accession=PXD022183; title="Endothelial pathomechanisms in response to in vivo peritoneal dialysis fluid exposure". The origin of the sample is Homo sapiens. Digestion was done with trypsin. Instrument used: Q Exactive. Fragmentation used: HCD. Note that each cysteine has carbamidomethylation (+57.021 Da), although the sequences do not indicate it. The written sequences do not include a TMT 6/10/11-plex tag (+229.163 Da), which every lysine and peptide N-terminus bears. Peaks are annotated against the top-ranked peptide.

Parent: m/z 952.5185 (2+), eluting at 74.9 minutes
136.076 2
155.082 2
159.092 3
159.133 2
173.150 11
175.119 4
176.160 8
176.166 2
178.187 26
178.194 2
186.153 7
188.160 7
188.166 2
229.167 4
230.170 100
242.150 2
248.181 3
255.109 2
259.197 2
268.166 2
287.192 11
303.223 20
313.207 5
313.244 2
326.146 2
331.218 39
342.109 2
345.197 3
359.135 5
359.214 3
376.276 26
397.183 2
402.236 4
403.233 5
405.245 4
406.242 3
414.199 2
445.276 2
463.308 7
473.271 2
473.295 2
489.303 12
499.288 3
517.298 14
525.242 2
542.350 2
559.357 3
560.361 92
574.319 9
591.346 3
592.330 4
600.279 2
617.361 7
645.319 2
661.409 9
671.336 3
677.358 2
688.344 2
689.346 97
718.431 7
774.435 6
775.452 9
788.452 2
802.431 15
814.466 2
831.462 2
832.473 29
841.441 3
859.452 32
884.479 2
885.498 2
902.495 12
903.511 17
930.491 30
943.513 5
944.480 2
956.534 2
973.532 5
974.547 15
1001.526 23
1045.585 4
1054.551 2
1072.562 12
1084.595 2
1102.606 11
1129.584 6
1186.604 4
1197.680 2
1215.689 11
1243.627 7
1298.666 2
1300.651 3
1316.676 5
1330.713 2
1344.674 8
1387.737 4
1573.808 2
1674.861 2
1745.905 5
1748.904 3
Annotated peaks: 159.092 -> imm. W; 230.170 -> cleaved tag; 242.150 -> internal-LGA; 303.223 -> a1; 331.218 -> b1; 359.135 -> internal-WGD; 376.276 -> y1; 463.308 -> y2; 489.303 -> a2; 499.288 -> b2-H2O; 517.298 -> b2; 542.350 -> y3-H2O; 560.361 -> y3; 574.319 -> b3; 661.409 -> y4; 671.336 -> b4-H2O; 689.346 -> b4; 718.431 -> y5; 774.435 -> a5; 775.452 -> y6; 802.431 -> b5; 814.466 -> y7-H2O; 831.462 -> a6; 832.473 -> y7; 841.441 -> b6-H2O; 859.452 -> b6; 885.498 -> y8-H2O; 902.495 -> a7; 903.511 -> y8; 930.491 -> b7; 943.513 -> p-H2O++; 956.534 -> y9-H2O; 973.532 -> a8; 974.547 -> y9; 1001.526 -> b8; 1045.585 -> y10; 1054.551 -> b9-H2O; 1072.562 -> b9; 1084.595 -> y11-H2O; 1102.606 -> y11; 1129.584 -> b10; 1186.604 -> b11; 1197.680 -> y12-H2O; 1215.689 -> y12; 1243.627 -> b12; 1316.676 -> a13; 1330.713 -> y13; 1344.674 -> b13; 1387.737 -> y14; 1573.808 -> y15
Best hit: TWGDLGAAAGGGTPSK (prob. 0.99)
Modified residues: only the fixed ones | Calculated monoisotopic mass: 1903.0205 Da | Precursor error: +1.0 ppm | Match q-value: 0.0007 | From protein: cAMP-dependent protein kinase type II-beta regulatory subunit (PRKAR2B, P31323) | Residues the ladder does not order: none